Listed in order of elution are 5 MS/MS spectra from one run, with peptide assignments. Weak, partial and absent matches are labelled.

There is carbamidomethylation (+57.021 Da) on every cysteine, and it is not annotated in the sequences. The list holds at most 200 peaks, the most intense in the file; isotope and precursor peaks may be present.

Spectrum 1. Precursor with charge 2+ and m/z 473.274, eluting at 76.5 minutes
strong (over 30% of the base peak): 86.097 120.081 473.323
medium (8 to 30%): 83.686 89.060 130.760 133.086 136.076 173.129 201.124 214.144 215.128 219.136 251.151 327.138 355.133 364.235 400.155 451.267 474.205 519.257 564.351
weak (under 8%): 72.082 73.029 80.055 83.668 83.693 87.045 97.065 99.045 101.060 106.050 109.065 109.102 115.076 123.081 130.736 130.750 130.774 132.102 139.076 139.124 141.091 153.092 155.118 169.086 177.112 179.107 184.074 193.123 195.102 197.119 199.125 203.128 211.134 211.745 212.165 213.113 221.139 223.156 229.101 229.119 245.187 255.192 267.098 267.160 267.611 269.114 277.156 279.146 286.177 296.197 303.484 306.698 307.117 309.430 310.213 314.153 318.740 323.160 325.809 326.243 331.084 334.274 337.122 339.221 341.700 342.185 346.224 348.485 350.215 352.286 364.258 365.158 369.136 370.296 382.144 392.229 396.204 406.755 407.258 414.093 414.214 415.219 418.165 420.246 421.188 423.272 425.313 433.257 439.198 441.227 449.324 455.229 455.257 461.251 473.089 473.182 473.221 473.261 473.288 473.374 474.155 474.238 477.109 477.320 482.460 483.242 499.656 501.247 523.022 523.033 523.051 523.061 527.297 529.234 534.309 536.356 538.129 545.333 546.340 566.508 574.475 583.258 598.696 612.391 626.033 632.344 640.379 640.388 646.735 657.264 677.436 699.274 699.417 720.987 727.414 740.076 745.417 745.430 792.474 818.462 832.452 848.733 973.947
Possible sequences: {"LSLLHLYS": 0.99}
Identified fragments:
86.097	imm(L/I)
106.050	y1
136.076	imm(Y)
173.129	a2
201.124	b2
269.114	y2
296.197	b3-H2O
339.221	b6 2+
364.235	internal LLH
414.214	internal HLY
415.219	internal HLY iso1
451.267	internal SLLH
477.320	internal LLHL
501.247	y4-H2O
519.257	y4
527.297	internal LHLY
536.356	a5
546.340	b5-H2O
564.351	b5
632.344	y5
677.436	b6
727.414	y6-H2O
745.417	y6
832.452	y7

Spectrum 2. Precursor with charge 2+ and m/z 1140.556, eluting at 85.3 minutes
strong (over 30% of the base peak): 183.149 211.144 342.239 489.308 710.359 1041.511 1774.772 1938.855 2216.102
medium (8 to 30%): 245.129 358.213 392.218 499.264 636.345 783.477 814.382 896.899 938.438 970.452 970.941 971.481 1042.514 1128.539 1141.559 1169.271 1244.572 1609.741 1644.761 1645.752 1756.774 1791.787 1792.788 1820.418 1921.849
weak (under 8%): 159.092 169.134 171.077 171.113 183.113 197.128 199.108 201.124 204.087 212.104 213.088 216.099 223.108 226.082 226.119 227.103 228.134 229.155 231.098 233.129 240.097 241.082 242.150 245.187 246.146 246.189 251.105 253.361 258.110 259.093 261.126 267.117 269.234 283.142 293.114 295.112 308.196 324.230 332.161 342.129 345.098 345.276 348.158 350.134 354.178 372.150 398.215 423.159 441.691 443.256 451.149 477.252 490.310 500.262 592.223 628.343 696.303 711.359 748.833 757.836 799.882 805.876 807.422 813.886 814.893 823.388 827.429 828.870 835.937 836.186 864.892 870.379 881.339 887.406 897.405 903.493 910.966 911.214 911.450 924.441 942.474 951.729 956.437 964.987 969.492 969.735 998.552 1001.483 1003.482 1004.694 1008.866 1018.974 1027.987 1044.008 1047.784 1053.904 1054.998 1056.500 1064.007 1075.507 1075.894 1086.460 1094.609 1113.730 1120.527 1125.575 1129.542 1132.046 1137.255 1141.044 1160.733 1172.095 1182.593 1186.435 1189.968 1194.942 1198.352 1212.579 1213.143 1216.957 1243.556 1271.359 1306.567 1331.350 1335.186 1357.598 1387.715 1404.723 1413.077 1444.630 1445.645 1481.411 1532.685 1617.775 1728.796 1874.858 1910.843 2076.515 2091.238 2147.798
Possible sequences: {"SGPRTPNPYASDNSSLM[Oxidation]FPIL": 0.99}
Identified fragments:
171.113	internal TP-CO
183.113	internal SL-H2O
183.149	internal PI-CO
199.108	internal TP
201.124	internal SL
211.144	internal PI
212.104	internal PN
233.129	internal PY-CO
245.129	internal FP
245.187	y2
246.189	y2 iso1
261.126	internal PY
267.117	internal M[Oxidation]F-CO
295.112	internal M[Oxidation]F
324.230	y3-H2O
332.161	internal PYA
342.239	y3
348.158	internal SLM[Oxidation]
358.213	internal FPI
398.215	b4
489.308	y4
490.310	y4 iso1
499.264	b5
500.262	b5 iso1
636.345	y5
710.359	b7
711.359	b7 iso1
757.836	b15-NH3 2+
807.422	b8
813.886	b16-H2O 2+
814.382	b16-NH3 2+
887.406	b17-H2O 2+
1041.511	b10
1042.514	b10 iso1
1128.539	b11
1129.542	b11 iso1
1132.046	precursor-NH3 2+
1243.556	b12
1357.598	b13
1444.630	b14
1445.645	b14 iso1
1644.761	b16
1645.752	b16 iso1
1774.772	b17-NH3
1791.787	b17
1792.788	b17 iso1
1874.858	b18-CH4SO
1921.849	b18-NH3
1938.855	b18

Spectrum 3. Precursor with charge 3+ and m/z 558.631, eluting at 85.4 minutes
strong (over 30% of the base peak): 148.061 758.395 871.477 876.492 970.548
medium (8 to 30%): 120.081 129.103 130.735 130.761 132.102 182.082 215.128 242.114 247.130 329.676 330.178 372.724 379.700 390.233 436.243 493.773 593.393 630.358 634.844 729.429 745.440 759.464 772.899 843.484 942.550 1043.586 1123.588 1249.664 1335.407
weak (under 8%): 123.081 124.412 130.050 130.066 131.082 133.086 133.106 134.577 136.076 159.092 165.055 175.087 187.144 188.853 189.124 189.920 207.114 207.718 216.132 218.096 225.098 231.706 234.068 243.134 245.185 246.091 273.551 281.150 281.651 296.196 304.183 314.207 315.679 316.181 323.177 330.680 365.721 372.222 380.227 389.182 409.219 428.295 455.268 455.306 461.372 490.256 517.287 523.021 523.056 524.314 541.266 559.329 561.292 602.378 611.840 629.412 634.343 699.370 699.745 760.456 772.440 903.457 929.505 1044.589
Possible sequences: unassigned

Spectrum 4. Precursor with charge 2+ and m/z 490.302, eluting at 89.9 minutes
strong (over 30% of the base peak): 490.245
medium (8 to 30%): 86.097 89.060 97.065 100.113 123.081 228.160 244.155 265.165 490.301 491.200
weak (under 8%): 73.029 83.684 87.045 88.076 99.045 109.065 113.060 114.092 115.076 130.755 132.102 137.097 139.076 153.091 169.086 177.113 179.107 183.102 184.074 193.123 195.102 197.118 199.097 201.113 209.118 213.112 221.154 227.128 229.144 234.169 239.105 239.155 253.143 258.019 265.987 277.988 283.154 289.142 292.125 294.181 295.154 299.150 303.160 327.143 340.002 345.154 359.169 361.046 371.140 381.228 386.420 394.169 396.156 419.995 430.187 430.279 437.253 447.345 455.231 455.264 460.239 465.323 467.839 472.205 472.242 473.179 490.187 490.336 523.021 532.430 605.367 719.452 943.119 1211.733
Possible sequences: no peptide assigned

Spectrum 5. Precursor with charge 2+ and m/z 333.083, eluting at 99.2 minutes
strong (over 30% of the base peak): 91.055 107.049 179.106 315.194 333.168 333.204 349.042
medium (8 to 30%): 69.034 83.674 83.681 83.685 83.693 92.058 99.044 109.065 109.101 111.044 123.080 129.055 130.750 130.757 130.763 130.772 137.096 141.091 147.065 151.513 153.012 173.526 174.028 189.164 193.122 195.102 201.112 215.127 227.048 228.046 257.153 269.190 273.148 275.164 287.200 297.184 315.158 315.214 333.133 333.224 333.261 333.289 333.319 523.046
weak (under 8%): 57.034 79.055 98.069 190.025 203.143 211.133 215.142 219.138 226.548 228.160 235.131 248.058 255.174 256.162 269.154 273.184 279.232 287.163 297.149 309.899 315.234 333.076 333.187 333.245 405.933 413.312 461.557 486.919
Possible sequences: not identified

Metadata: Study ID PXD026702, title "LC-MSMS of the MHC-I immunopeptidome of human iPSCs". Sample origin: Homo sapiens. The study profiles MHC class I-presented peptides of human induced pluripotent stem cells to find pluripotency-associated peptides that could serve as shared tumor-specific antigens. Three iPSC lines were analysed either untreated or after interferon gamma treatment to raise MHC-I levels, each in two technical injections. Conditions of this sample: strain: Fibro-iPSC; material: cells; treatment: untreated; extract: MHC class I immunoprecipitation (W6/32). The samples were not digested with a protease. The instrument was Q Exactive HF.